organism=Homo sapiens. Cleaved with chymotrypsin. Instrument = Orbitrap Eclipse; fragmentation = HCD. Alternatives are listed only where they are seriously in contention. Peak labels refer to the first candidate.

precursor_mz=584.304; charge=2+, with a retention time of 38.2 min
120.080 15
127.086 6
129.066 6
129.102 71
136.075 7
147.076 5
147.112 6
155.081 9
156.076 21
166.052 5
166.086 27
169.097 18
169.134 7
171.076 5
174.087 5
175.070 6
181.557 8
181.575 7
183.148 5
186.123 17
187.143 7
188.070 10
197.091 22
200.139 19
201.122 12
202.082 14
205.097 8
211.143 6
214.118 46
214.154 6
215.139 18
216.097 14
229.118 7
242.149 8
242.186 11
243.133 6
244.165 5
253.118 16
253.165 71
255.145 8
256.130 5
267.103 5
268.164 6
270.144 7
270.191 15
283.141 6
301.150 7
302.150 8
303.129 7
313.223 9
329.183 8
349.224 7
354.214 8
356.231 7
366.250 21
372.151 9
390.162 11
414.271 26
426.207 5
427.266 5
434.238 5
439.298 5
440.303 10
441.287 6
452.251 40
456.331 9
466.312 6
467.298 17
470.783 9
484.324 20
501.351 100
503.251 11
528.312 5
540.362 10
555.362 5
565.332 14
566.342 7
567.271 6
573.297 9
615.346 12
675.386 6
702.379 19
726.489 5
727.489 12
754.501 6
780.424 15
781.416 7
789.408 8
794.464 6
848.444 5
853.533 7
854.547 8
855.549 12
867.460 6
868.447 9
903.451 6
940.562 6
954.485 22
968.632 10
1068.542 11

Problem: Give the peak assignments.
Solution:
166.09,y(1) +F
253.12,y(2) +S
452.25,y(4) +KA
565.33,y(5) +I
780.42,y(7) +SQ
867.46,y(8) +S
434.24,y(8)^2+
954.49,y(9) +S
1068.54,y(10) +N
214.12,b(2) +VN
301.15,b(3) +S
675.39,y(6)-H2O
197.09,b(2)-NH3
283.14,b(3)-H2O
186.12,a(2)
303.13,internal-SSQ
313.22,internal-IKA
329.18,internal-SQI
390.16,internal-SSSQ
120.08,imm. F

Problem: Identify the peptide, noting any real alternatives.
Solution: VNSSSQIKASF (confidence 0.99)

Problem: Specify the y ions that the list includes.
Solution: y1, y2, y4, y5, y7, y8, y9 and y10.

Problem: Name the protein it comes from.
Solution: WD repeat-containing protein 44 (WDR44, Q5JSH3), residues 784 to 794.

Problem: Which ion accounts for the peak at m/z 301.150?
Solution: m/z 301.150 is b(3): the first 3 residues (VNS), charge 1+.